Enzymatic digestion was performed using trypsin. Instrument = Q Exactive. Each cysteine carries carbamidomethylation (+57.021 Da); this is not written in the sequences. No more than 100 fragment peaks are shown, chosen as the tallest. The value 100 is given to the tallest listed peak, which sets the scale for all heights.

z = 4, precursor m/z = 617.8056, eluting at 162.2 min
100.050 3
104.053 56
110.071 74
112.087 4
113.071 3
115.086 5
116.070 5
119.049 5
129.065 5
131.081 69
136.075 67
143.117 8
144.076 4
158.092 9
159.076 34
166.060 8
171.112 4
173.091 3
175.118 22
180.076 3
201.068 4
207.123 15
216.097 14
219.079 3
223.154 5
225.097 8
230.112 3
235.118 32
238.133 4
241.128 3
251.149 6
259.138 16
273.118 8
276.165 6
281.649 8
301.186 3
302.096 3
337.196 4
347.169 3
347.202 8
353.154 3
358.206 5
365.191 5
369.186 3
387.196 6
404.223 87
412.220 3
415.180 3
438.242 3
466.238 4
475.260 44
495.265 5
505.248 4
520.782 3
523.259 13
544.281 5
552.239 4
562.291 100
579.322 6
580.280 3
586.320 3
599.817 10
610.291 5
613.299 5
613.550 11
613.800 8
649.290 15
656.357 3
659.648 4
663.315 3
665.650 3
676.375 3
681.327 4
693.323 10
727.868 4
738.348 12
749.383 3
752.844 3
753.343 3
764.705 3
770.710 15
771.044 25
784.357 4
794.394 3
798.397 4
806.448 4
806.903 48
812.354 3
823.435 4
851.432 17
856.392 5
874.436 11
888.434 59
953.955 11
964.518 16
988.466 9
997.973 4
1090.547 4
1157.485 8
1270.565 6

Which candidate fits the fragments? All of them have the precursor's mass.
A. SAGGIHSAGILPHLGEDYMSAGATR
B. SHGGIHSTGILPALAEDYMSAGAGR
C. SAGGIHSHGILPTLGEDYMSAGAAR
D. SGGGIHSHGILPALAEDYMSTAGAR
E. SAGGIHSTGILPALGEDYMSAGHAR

Best fit: A

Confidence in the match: 0.99
Peaks accounted for:
imm. M: 104.053
imm. H: 110.071
imm. R-NH3: 112.087
internal AG: 129.065
a2: 131.081
imm. Y: 136.075
internal GI-CO: 143.117
y1-NH3: 158.092
b2: 159.076
internal GI: 171.112
internal AT: 173.091
y1: 175.118
internal MS-H2O: 201.068
internal PH-CO: 207.123
b3: 216.097
internal MS: 219.079
internal IH-CO: 223.154
internal HS: 225.097
internal GAT: 230.112
internal PH: 235.118
y5++: 238.133
internal IH: 251.149
y2-NH3: 259.138
b4: 273.118
y2: 276.165
y6++: 281.649
internal GED: 302.096
y7++: 347.169
y3: 347.202
internal HSAG: 353.154
internal GGIH: 365.191
y4-NH3: 387.196
y4: 404.223
internal LGED: 415.180
y5: 475.260
a6: 495.265
b6-H2O: 505.248
b6: 523.259
y6-H2O: 544.281
y6: 562.291
b13++: 599.817
b7: 610.291
prec-H2O++++: 613.299
prec-NH3++++: 613.550
prec-NH3++++ iso1: 613.800
internal PHLGED: 649.290
b14++: 656.357
b8-H2O: 663.315
b8: 681.327
b9: 738.348
b16++: 749.383
y14++: 752.844
y14++ iso1: 753.343
y23+++: 770.710
y23+++ iso1: 771.044
y24+++: 794.394
b17++: 806.903
a10: 823.435
b10: 851.432
y8: 856.392
b18++: 888.434
b19++: 953.955
b11: 964.518
b20-H2O++: 988.466
y11: 1157.485
y12: 1270.565